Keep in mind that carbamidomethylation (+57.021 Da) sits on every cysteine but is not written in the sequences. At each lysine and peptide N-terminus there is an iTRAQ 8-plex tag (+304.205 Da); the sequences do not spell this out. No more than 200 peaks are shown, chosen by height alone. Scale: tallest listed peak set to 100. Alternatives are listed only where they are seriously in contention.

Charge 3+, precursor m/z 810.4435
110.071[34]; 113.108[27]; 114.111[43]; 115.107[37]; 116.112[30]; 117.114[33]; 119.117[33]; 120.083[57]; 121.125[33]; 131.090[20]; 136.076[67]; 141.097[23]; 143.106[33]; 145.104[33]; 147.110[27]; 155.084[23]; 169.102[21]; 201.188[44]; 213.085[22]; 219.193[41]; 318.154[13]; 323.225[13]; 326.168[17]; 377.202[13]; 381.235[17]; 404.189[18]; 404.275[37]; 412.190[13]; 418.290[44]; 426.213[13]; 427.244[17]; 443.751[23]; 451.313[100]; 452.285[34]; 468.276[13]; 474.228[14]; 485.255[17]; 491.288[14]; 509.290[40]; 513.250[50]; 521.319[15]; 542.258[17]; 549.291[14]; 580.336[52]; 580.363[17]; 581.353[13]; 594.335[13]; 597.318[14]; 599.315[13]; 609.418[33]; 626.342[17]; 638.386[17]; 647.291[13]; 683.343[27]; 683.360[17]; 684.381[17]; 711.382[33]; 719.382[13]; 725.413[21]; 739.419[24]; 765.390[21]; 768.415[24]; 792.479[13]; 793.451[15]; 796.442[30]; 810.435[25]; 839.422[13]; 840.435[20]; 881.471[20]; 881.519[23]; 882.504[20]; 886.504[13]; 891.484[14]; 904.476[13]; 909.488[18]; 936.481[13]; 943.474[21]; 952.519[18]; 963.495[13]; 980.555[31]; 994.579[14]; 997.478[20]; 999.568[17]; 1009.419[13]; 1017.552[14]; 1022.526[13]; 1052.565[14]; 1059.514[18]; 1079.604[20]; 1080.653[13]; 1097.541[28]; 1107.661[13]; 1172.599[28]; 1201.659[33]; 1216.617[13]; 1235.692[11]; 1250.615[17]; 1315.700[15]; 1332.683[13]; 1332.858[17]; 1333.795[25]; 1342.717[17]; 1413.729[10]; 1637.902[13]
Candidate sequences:
* FGAMGIDTPGVVALLGAHSVGR [good, 90%]
Molecular formula: C101[13C]7H177N30[15N]O30S | Mass error: -4.8 ppm | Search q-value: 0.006 | Measured neutral mass: 2428.309 Da | Stretches of unproven order: G2-A3, D7-T8, P9-V12, A13-L14, A17-R22
Fragment matches:
b3: 580.336
reporter ion: 114.111
reporter ion: 115.107
b1: 452.285
immonium H: 110.071
reporter ion: 117.114
b4: 711.382
reporter ion: 119.117
y10: 980.555
y8: 796.442
reporter ion: 116.112
b8: 1097.541
reporter ion: 113.108
b5: 768.415
b6: 881.471
y20-NH3(2+): 952.519
y6: 626.342
y7: 683.360
b2-H2O: 491.288
b11-H2O: 1332.683

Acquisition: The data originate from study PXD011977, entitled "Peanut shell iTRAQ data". The sample was taken from Arachis hypogaea. Sample details: run type: fraction series; material: shell; extract: high-pH reversed-phase peptide fraction; itraq channels: mixed treatment conditions. The sample was digested using trypsin. The mass spectrometer used for acquisition was TripleTOF 5600.